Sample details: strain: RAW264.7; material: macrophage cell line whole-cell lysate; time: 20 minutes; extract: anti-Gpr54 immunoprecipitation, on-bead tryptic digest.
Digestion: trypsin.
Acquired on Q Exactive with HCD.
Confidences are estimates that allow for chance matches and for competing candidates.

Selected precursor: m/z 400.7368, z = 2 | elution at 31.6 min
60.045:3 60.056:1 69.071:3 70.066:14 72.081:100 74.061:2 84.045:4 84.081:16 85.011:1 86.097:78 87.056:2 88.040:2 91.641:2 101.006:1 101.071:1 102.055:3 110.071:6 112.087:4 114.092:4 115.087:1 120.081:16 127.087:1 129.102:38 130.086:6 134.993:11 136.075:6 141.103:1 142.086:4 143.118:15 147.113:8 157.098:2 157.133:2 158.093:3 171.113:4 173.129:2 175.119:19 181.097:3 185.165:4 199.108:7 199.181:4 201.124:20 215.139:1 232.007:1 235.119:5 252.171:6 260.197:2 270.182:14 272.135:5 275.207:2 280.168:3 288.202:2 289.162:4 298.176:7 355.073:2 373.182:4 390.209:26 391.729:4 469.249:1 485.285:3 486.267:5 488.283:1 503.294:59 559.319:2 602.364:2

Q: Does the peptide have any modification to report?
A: Yes, the following: formylation on the N-terminus.

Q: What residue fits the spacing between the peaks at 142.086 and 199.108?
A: The difference is 57.022, which corresponds to glycine (G), residue mass 57.021.

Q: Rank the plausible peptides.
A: [+27.9949]-IGVITNR
Posterior probability: 90%

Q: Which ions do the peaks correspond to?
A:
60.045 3 ?
60.056 1 ?
69.071 3 ?
70.066 14 ?
72.081 100 Imm-V
74.061 2 Imm-T
84.045 4 ?
84.081 16 ?
85.011 1 ?
86.097 78 Imm-L/I
87.056 2 Imm-N
88.040 2 ?
91.641 2 ?
101.006 1 ?
101.071 1 ?
102.055 3 ?
110.071 6 ?
112.087 4 Imm-R-NH3
114.092 4 a1
115.087 1 ?
120.081 16 ?
127.087 1 ?
129.102 38 GV-CO internal
130.086 6 ?
134.993 11 ?
136.075 6 ?
141.103 1 ?
142.086 4 b1
143.118 15 ?
147.113 8 ?
157.098 2 GV internal
157.133 2 ?
158.093 3 y1-NH3
171.113 4 a2
173.129 2 ?
175.119 19 y1
181.097 3 b2-H2O
185.165 4 ?
199.108 7 b2
199.181 4 ?
201.124 20 ?
215.139 1 IT internal
232.007 1 ?
235.119 5 ?
252.171 6 ?
260.197 2 ?
270.182 14 a3
272.135 5 y2-NH3
275.207 2 ?
280.168 3 b3-H2O
288.202 2 ?
289.162 4 y2
298.176 7 b3
355.073 2 ?
373.182 4 y3-NH3
390.209 26 y3
391.729 4 p-H2O^2
469.249 1 ?
485.285 3 y4-H2O
486.267 5 y4-NH3
488.283 1 ?
503.294 59 y4
559.319 2 ?
602.364 2 y5

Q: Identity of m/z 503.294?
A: You are looking at y4 at m/z 503.294, which corresponds to the last 4 residues (ITNR), charge 1+.

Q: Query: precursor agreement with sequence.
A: The m/z calculates to 400.7349, so the error is +4.8 ppm.

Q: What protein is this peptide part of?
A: Small ribosomal subunit protein eS4 (Rps4x, P62702), residues 192 to 198 (shared; other genes: 1).